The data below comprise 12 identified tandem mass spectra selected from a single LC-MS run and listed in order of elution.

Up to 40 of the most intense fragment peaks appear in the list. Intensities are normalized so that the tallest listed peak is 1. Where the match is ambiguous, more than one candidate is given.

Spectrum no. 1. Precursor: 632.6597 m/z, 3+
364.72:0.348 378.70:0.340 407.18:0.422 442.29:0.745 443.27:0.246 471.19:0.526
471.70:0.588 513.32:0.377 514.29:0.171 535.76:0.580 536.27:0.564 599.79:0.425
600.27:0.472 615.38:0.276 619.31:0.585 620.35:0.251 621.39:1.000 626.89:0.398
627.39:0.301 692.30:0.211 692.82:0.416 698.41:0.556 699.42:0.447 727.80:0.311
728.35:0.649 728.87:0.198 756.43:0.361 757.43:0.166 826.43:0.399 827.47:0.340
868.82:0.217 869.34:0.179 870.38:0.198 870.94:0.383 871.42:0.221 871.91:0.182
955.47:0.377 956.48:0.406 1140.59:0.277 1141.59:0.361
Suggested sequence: (tmtpro)-AQDHGQEQGQAPGLR, probability 0.99
Modifications: a TMTpro tag on the N-terminus; Chemical formula: C72[13C]7H127N25[15N]2O27
Identified fragments: b4++ (378.70), b5++ (407.18), y4 (442.29), y4 13C (443.27), b6++ (471.19), y5 (513.32), y5 13C (514.29), b7++ (535.76), b8++ (600.27), b3 (619.31), b3 13C (620.35), p-H2O+++ (626.89), b10++ (692.82), y7 (698.41), b11++ (727.80), b4 (756.43), b4 13C (757.43), y8 (826.43), y9 (955.47), y11 (1140.59)

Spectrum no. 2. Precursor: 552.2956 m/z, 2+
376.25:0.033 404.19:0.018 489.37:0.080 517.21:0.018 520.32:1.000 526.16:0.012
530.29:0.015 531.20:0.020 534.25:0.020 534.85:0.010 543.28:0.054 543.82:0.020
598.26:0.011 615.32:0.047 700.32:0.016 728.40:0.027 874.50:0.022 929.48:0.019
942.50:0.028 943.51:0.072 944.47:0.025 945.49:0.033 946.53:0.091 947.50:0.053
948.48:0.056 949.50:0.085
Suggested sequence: (tmtpro)-VAYSM(ox)GR, probability 0.90
Modifications: a TMTpro tag on the N-terminus and oxidation on M5; Chemical formula: C41[13C]7H79N11[15N]2O14S
Identified fragments: a1 (376.25), p-H2O++ (543.28), b6 (929.48)

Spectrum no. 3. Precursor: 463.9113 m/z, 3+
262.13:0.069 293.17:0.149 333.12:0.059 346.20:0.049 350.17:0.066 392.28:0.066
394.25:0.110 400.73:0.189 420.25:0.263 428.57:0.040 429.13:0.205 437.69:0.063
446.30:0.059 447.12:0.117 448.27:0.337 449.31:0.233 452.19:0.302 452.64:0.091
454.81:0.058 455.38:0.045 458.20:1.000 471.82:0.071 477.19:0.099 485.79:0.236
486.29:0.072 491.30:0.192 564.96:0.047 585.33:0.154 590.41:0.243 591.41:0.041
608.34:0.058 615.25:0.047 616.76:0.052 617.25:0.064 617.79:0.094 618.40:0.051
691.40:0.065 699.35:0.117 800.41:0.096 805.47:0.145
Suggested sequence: (tmtpro)-DAVTNHWSR, probability 0.99
Modifications: a TMTpro tag on the N-terminus; Chemical formula: C54[13C]7H93N17[15N]2O18
Identified fragments: y2 (262.13), y4++ (293.17), b4++ (346.20), y5++ (350.17), b5-H2O++ (394.25), y6++ (400.73), b1 (420.25), y3 (448.27), p-H2O+++ (458.20), b6++ (471.82), y8++ (485.79), b2 (491.30), b7++ (564.96), y4 (585.33), b3 (590.41), b3 13C (591.41), b8++ (608.34), b4 (691.40), y5 (699.35), y6 (800.41), b5 (805.47)

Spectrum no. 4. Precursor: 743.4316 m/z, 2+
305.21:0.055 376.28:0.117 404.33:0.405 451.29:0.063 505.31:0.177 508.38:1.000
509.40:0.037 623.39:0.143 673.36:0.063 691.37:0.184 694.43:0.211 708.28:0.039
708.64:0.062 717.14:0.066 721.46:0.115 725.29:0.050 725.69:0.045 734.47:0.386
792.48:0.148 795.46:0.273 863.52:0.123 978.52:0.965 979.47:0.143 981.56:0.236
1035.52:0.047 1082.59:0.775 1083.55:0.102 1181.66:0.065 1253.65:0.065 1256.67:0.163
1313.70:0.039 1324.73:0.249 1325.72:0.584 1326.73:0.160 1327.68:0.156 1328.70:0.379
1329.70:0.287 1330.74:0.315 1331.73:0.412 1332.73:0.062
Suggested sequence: (tmtpro)-VTWTADGK(tmtpro), probability 0.99
Modifications: a TMTpro tag on the N-terminus and a TMTpro tag on K8; Chemical formula: C55[13C]14H110N12[15N]4O19
Identified fragments: a1 (376.28), b1 (404.33), y1 (451.29), b2 (505.31), y2 (508.38), y2 13C (509.40), y3 (623.39), b3-H2O (673.36), b3 (691.37), y4 (694.43), p-H2O++ (734.47), b4 (792.48), y5 (795.46), b5 (863.52), b6 (978.52), b6 13C (979.47), y6 (981.56), b7 (1035.52), y7 (1082.59), y7 13C (1083.55)

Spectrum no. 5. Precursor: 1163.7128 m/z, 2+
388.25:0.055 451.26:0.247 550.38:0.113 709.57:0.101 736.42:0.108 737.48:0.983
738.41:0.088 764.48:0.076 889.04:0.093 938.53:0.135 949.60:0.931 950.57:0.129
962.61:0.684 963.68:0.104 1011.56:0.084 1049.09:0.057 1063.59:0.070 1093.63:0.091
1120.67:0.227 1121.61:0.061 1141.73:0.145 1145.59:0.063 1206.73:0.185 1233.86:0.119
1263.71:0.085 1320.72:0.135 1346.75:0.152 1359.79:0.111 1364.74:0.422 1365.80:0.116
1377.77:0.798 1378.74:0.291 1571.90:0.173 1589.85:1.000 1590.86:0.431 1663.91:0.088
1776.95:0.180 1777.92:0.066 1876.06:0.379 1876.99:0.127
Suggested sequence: (tmtpro)-K(tmtpro)PDGSLGTPTTLVK(tmtpro), probability 0.99
Modifications: a TMTpro tag on the N-terminus, a TMTpro tag on K1 and a TMTpro tag on K14; Chemical formula: C86[13C]21H183N19[15N]6O30
Identified fragments: y1 (451.26), y2 (550.38), a1 (709.57), b1 (737.48), b1 13C (738.41), y4 (764.48), b12++ (889.04), b13++ (938.53), b3 (949.60), b3 13C (950.57), y6 (962.61), y6 13C (963.68), y7 (1063.59), b5 (1093.63), y8 (1120.67), y8 13C (1121.61), b6 (1206.73), y9 (1233.86), b7 (1263.71), y10 (1320.72), b8-H2O (1346.75), y11-H2O (1359.79), b8 (1364.74), b8 13C (1365.80), y11 (1377.77), y11 13C (1378.74), y13-H2O (1571.90), y13 (1589.85), y13 13C (1590.86), b11 (1663.91), b12 (1776.95), b12 13C (1777.92), b13 (1876.06), b13 13C (1876.99)

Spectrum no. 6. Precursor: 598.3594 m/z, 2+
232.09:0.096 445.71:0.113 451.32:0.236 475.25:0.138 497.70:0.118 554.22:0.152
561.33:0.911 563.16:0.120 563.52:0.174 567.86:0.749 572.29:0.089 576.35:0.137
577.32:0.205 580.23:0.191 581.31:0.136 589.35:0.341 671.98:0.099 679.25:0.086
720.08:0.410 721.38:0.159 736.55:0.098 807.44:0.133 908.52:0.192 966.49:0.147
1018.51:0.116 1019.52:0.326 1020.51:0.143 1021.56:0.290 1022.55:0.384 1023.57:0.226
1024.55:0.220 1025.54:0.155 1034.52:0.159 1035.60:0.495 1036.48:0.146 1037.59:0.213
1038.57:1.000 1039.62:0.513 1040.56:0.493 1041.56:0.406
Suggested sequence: (tmtpro)-GIGFGATIR, probability 0.90
Modifications: a TMTpro tag on the N-terminus; Chemical formula: C48[13C]7H91N13[15N]2O14
Identified fragments: b2 (475.25), p-H2O++ (589.35), b4 (679.25), y7 (721.38), b5 (736.55), b6 (807.44), b7 (908.52), b8 (1021.56)

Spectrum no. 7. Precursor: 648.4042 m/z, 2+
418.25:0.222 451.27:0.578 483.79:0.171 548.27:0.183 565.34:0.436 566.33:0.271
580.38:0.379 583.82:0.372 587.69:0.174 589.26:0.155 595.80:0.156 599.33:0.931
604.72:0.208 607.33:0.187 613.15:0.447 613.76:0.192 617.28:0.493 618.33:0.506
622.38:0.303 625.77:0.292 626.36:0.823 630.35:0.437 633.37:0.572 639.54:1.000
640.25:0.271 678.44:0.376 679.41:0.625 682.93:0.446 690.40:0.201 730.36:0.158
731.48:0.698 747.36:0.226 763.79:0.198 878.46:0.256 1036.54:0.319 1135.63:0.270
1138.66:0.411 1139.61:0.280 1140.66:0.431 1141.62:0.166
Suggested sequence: (tmtpro)-LAELPPPVR, probability 0.90
Modifications: a TMTpro tag on the N-terminus; Chemical formula: C54[13C]7H103N13[15N]2O15
Identified fragments: b1 (418.25), y5-NH3 (548.27), y5 (565.34), b3 (618.33), p-H2O++ (639.54), y6 (678.44), b4 (731.48), y8 (878.46)

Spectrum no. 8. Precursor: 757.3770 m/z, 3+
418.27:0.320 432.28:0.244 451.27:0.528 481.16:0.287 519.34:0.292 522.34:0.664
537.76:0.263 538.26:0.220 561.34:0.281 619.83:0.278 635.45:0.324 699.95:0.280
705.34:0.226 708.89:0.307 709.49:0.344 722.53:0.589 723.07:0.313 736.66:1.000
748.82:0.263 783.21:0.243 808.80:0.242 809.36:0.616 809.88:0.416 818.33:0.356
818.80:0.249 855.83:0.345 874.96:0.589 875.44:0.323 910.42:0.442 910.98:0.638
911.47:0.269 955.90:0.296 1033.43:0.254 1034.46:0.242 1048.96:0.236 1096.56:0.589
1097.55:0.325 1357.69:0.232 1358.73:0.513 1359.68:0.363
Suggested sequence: (tmtpro)-ITPGC(cam)AGLYTDGQAEAWR, probability 0.90
Modifications: a TMTpro tag on the N-terminus and carbamidomethylation on C5; Chemical formula: C93[13C]7H153N25[15N]2O31S
Identified fragments: b1 (418.27), y3 (432.28), b2 (519.34), b8++ (537.76), y4 (561.34), b9++ (619.83), y15-H2O++ (818.80), b14++ (855.83), b15-H2O++ (910.98), b16++ (955.90), y9 (1033.43), b17++ (1048.96)

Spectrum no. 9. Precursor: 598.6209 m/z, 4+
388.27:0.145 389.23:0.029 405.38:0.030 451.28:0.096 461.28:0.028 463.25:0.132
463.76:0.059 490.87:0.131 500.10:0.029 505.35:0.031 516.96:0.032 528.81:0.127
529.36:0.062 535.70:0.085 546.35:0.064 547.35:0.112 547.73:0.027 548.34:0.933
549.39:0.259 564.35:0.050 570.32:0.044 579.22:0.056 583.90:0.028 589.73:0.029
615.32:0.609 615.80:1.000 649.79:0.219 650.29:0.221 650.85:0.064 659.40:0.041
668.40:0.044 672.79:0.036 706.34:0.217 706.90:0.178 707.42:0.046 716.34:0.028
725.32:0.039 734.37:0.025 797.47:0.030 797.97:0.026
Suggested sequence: (tmtpro)-HEILQMELLK(tmtpro)PK(tmtpro), probability 0.99
Modifications: a TMTpro tag on the N-terminus, a TMTpro tag on K10 and a TMTpro tag on K12; Chemical formula: C91[13C]21H190N20[15N]6O27S
Identified fragments: y1 (451.28), b5++ (463.25), y3++ (490.87), b6++ (528.81), y4++ (547.35), y2 (548.34), y2 13C (549.39), b10+++ (615.80), b8++ (650.29), y6++ (668.40), b9++ (706.34), b4 (797.47), y8++ (797.97)

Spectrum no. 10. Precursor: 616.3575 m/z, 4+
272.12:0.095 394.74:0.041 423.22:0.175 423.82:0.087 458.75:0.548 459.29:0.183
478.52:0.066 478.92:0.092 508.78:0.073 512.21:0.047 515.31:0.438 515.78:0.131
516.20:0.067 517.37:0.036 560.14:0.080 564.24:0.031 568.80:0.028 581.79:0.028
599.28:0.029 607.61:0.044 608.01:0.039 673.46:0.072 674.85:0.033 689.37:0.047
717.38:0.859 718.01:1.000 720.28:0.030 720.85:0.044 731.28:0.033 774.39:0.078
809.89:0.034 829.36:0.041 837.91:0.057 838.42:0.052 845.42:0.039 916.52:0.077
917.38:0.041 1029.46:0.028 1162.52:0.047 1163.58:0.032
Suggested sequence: (tmtpro)-AAIEVGALPSLLPGGRPATDPR, probability 0.90
Modifications: a TMTpro tag on the N-terminus; Chemical formula: C103[13C]7H185N29[15N]2O32
Identified fragments: y2 (272.12), b6++ (423.22), b7++ (458.75), y14+++ (478.92), y10++ (512.21), b8++ (515.31), b3 or y11-H2O++ (560.14), y11++ (568.80), b4 (689.37), y14++ (717.38), y17++ (837.91), b6 (845.42), b7 (916.52), b7 13C (917.38)

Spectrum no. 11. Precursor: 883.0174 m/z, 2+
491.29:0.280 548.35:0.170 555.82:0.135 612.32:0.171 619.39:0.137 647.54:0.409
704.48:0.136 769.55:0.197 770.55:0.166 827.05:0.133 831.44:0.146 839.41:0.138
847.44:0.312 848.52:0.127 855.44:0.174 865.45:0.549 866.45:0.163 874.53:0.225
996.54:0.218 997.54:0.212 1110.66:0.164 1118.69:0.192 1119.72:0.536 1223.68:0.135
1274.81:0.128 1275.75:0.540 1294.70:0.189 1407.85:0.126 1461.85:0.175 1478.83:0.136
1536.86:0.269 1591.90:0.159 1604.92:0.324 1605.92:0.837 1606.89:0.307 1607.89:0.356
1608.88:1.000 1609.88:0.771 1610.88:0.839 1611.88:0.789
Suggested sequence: (tmtpro)-GEGVGYELLALALR, probability 0.90
Modifications: a TMTpro tag on the N-terminus; Chemical formula: C74[13C]7H134N18[15N]2O23
Identified fragments: b2 (491.29), b3 (548.35), a4 (619.39), b4 (647.54), b5 (704.48), y7 (769.55), a6 (839.41), b7 (996.54), y10 (1118.69), y12 (1274.81), b10-H2O (1275.75)

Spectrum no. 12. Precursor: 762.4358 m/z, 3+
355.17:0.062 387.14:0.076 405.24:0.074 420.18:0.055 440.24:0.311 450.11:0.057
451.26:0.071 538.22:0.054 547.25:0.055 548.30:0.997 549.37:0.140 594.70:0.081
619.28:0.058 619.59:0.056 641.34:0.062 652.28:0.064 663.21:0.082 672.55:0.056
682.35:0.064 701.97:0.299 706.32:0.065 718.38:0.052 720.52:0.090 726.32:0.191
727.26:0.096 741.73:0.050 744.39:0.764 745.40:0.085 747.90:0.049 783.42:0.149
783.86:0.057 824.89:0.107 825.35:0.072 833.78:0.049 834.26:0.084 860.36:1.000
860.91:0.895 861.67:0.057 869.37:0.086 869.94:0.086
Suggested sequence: (tmtpro)-TVVEVGGEIDVYTAPK(tmtpro), probability 0.90
Modifications: a TMTpro tag on the N-terminus and a TMTpro tag on K16; Chemical formula: C91[13C]14H171N19[15N]4O32
Identified fragments: y1 (451.26), b8++ (538.22), y2 (548.30), y2 13C (549.37), b9++ (594.70), y3 (619.28), b10++ (652.28), b11++ (701.97), y4 (720.52), b12++ (783.42), b13-H2O++ (824.89), b13++ (834.26), b14-H2O++ (860.36), b14++ (869.37)

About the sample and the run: The sample originates from Streptomyces formicae. Sample details: material: whole-cell biomass; medium: SFM agar; time: 5 days growth. Protease for the digest: trypsin. Acquisition: CID on Orbitrap Eclipse. The fragment scans are low resolution (about ±0.5 m/z).